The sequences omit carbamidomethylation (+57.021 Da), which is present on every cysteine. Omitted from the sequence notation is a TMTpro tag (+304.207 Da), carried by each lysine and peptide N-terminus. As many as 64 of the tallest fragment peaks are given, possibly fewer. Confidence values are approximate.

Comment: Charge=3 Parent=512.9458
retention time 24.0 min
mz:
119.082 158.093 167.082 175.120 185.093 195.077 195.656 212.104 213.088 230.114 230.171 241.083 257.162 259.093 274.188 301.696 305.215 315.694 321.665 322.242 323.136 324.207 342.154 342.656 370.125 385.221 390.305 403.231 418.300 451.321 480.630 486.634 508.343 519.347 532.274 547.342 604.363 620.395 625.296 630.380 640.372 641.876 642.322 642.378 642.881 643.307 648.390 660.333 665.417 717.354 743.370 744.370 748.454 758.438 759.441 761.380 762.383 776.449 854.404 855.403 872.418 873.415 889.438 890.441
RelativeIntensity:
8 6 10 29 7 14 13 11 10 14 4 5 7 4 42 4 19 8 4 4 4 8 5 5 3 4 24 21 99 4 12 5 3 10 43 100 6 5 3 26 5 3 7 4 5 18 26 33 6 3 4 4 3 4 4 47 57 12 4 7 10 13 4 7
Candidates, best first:
1) IETQTQEEVR | 0.99
Mods: only the fixed ones | Elemental formula: C58[13C]7H110N16[15N]2O24 | Calculated mass: 1535.8116 Da | Share of listed intensity explained: 71% | Cleavages seen: 9 of 9 | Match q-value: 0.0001
Matched peaks:
158.09	y1-17
175.12	y1
212.10	internal TQ-18
230.11	internal TQ
241.08	internal EE-18
257.16	y2-17
259.09	internal EE
274.19	y2
305.22	intact tag
321.67	y5-18^2
385.22	y3-18
390.31	a1
403.23	y3
418.30	b1
519.35	a2
532.27	y4
547.34	b2
620.40	a3
630.38	b3-18
642.32	y5-18
643.31	y5-17
648.39	b3
660.33	y5
743.37	y6-18
748.45	a4
758.44	b4-18
761.38	y6
776.45	b4
872.42	y7-17
889.44	y7

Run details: The origin of the sample is Mus musculus. Sample details: strain: C57BL/6J; material: substantia nigra; extract: phosphopeptide enrichment (Fe-NTA); method: TMTpro multiplex, Orbitrap LC-MS/MS; mixed conditions: alpha-synuclein monomer or preformed fibril injection, normoxia (21% oxygen) or hypoxia (11% oxygen). Peptides were generated by digestion with trypsin. How were the ions fragmented? By HCD.